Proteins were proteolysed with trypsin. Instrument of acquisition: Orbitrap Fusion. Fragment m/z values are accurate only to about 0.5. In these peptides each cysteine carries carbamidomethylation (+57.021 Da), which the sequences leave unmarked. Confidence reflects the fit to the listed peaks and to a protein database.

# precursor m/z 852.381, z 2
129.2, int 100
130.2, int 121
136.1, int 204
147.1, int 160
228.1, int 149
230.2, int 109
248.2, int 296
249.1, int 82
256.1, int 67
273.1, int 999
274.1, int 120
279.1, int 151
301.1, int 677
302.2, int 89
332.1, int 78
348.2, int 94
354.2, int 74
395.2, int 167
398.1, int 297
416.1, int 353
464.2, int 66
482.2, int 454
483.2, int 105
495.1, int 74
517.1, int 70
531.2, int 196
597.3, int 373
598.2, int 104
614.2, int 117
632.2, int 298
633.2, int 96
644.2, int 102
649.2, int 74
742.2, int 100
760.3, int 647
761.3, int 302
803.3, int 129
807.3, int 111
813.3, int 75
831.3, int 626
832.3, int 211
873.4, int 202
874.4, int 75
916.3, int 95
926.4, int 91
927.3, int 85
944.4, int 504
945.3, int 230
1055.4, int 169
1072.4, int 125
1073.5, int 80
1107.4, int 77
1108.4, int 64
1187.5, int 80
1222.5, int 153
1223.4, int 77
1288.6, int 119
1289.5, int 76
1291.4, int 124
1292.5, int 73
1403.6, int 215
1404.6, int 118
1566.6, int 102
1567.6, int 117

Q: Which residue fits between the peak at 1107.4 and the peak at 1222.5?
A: The gap is 115.1, which matches aspartate (D), residue mass 115.0.

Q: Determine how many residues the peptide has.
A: Length: 14 residues.

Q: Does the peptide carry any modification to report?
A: No modification to report.

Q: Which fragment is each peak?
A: 147.1 [y1 +K]; 248.2 [y2 +T]; 395.2 [y3 +F]; 482.2 [y4 +S]; 597.3 [y5 +D]; 873.4 [y7 +LY]; 1072.4 [y9 +QA]; 1187.5 [y10 +D]; 1288.6 [y11 +T]; 1403.6 [y12 +D]; 1566.6 [y13 +Y]; 301.1 [b2 +HY]; 416.1 [b3 +D]; 517.1 [b4 +T]; 632.2 [b5 +D]; 831.3 [b7 +QA]; 1107.4 [b9 +LY]; 1222.5 [b10 +D]; 230.2 [y2-H2O]; 1055.4 [y9-NH3]; 398.1 [b3-H2O]; 614.2 [b5-H2O]; 742.2 [b6-H2O]; 813.3 [b7-H2O]; 273.1 [a2]; 803.3 [a7]; 916.3 [a8]; 760.3 [y6 or b6]; 926.4 [b8-H2O or y8-H2O]; 944.4 [y8 or b8]; 136.1 [imm. Y]; 483.2 [y4 M+1]; 598.2 [y5 M+1]; 633.2 [b5 M+1]; 832.3 [b7 M+1]; 874.4 [y7 M+1]; 1073.5 [y9 M+1]; 1108.4 [b9 M+1]; 1223.4 [b10 M+1]; 1289.5 [y11 M+1]; 1404.6 [y12 M+1]; 1567.6 [y13 M+1]

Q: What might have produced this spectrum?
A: HYDTDQALYDSFTK - firm

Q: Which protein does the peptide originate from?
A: Extracellular solute-binding protein, family 1 (Tery_3377, Q10Z45), residues 43 to 56.

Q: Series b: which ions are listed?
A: b2, b3, b4, b5, b7, b9 and b10.

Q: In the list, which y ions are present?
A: y1, y2, y3, y4, y5, y7, y9, y10, y11, y12 and y13.

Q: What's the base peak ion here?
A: For m/z 273.1, the assignment is a2: the first 2 residues (HY), charge 1+, minus CO.